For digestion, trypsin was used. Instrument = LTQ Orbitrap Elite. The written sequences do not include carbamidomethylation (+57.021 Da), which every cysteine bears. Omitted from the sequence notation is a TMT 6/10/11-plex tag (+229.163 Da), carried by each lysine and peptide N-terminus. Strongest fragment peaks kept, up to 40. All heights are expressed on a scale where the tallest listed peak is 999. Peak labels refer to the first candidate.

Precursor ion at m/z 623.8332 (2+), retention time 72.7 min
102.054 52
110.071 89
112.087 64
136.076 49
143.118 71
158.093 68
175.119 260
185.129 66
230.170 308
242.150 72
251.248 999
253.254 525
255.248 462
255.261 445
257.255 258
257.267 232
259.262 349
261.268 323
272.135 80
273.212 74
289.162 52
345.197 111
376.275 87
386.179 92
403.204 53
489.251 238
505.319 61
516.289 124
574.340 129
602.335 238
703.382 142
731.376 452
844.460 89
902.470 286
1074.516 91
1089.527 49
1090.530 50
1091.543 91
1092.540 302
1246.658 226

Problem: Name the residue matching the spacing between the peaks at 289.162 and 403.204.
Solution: The residue mass of asparagine (N) is 114.043, which matches the gap of 114.042.

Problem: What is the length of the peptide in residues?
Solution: Peptide length = 9 residues.

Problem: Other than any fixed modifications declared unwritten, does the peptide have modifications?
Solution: Yes, namely deamidation on Q5.

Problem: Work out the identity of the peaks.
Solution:
| m/z | ion |
|---|---|
| 175.119 | y1 +R |
| 289.162 | y2 +N |
| 403.204 | y3 +N |
| 516.289 | y4 +I |
| 902.470 | y8 |
| 345.197 | b1 +D |
| 489.251 | b3 +SG |
| 602.335 | b4 +L |
| 731.376 | b5 +Q[+0.9840] |
| 844.460 | b6 +I |
| 158.093 | y1-NH3 |
| 272.135 | y2-NH3 |
| 386.179 | y3-NH3 |
| 574.340 | a4 |
| 703.382 | a5 |
| 1246.658 | p |
| 112.087 | R-NH3 immonium |
| 230.170 | cleaved tag |

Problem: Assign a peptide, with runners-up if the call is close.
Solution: DSGLQ[+0.9840]INNR [almost certain]

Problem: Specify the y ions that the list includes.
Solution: y1, y2, y3, y4 and y8.

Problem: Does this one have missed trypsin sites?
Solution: It has none.

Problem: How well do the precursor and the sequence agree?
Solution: The computed m/z is 623.8331; the error is therefore +0.2 ppm.